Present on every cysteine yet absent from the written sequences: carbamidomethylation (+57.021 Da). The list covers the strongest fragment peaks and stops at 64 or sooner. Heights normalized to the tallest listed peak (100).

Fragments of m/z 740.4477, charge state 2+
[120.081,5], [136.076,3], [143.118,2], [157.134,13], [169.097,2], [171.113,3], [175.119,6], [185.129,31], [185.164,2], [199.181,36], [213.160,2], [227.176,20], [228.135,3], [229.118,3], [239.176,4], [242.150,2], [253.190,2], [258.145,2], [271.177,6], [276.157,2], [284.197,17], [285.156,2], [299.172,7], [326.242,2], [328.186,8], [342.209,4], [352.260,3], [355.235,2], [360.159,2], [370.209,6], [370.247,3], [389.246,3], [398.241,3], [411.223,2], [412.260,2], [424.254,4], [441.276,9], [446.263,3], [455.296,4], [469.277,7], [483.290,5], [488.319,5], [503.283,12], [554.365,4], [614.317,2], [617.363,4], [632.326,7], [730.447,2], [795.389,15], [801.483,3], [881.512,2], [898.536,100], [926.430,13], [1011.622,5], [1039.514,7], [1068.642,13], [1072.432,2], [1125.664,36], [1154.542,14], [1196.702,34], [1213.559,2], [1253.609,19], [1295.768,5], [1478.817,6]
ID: ALVAGGLPAIEVTLR, probability 0.99
Modified residues: none
Calculated mass: 1478.8821 Da
Mass error: -0.8 ppm
Share of listed intensity explained: 57%
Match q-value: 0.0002
Precursor neutral mass: 1478.881 Da
Order not shown by the fragments: A1-L2, V12-L14
Labelled peaks:
m/z 143.118: int VA-CO
m/z 157.134: a2
m/z 169.097: int PA
m/z 171.113: int VA
m/z 175.119: y1
m/z 185.129: b2
m/z 185.164: int LV-CO
m/z 213.160: int LV
m/z 228.135: int VAG
m/z 229.118: int EV
m/z 271.177: y2-NH3
m/z 284.197: b3
m/z 285.156: int VAGG
m/z 299.172: int AGGL
m/z 355.235: b4
m/z 411.223: int PAIE
m/z 412.260: b5
m/z 469.277: b6
m/z 488.319: y4
m/z 617.363: y5
m/z 730.447: y6
m/z 801.483: y7
m/z 881.512: y8-NH3
m/z 898.536: y8
m/z 1011.622: y9
m/z 1068.642: y10
m/z 1125.664: y11
m/z 1196.702: y12
m/z 1295.768: y13

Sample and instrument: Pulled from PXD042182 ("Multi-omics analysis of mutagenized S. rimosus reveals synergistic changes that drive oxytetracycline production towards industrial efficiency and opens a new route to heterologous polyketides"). The biological source of the sample is Streptomyces rimosus subsp. rimosus. Conditions of this sample: material: cells. Proteins were proteolysed with trypsin. Recorded on Q Exactive HF. Fragment m/z values are singly charged equivalents where a charge could be assigned, and as recorded otherwise.